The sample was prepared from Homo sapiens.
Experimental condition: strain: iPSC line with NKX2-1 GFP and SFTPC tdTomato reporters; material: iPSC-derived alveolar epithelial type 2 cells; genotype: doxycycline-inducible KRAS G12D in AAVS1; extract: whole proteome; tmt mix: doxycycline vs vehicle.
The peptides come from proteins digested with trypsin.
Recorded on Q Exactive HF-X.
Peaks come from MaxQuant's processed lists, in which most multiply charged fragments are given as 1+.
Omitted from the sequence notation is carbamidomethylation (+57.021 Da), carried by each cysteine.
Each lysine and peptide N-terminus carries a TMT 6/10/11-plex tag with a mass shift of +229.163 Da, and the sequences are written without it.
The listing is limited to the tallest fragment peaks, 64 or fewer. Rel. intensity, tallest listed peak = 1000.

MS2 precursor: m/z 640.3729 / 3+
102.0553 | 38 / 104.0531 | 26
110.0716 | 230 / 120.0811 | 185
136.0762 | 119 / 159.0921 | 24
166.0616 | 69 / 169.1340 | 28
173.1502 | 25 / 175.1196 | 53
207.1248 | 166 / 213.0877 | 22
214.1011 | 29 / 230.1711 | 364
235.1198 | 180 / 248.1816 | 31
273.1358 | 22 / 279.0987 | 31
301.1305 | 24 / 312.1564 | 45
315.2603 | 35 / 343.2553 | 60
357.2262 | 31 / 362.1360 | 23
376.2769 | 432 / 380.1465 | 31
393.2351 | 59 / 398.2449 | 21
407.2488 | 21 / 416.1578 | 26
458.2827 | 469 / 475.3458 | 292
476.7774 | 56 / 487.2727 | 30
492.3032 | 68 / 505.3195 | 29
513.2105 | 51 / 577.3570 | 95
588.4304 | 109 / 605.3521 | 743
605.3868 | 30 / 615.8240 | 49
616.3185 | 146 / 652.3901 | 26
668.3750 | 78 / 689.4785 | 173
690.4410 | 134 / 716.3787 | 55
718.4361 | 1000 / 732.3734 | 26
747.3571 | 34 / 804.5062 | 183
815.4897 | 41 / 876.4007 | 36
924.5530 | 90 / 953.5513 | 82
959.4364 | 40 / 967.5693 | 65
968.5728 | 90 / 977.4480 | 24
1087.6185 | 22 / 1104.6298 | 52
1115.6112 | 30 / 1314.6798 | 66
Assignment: IDFLPHYDTLVK [99%]
Formula: C86[13C]8H145N17[15N]2O23
Monoisotopic mass: 1918.0970 Da
Error: -0.1 ppm
Intensity explained: 79%
Backbone bonds with an ion: 11 of 11
Protein match: Structural maintenance of chromosomes flexible hinge domain-containing protein 1 (SMCHD1, A6NHR9)
Protein positions: 115-126
Measured neutral mass: 1918.097 Da
Stretches of unproven order: none
Assigned peaks: immonium H (110.0716), immonium F (120.0811), immonium Y (136.0762), internal PH-CO (207.1248), cleaved tag (230.1711), internal PH (235.1198), internal HY-CO (273.1358), internal YD (279.0987), internal HY (301.1305), a1 (315.2603), b1 (343.2553), internal YDT-H2O (362.1360), y1 (376.2769), internal YDT (380.1465), internal HYD (416.1578), b2 (458.2827), y2 (475.3458), b6++ (476.7774), internal PHYD (513.2105), a3 (577.3570), y3 (588.4304), b3 (605.3521), b8++ (615.8240), y4 (689.4785), a4 (690.4410), b4 (718.4361), y5 (804.5062), b5 (815.4897), y6 (967.5693), a7 (1087.6185), y7 (1104.6298), b7 (1115.6112)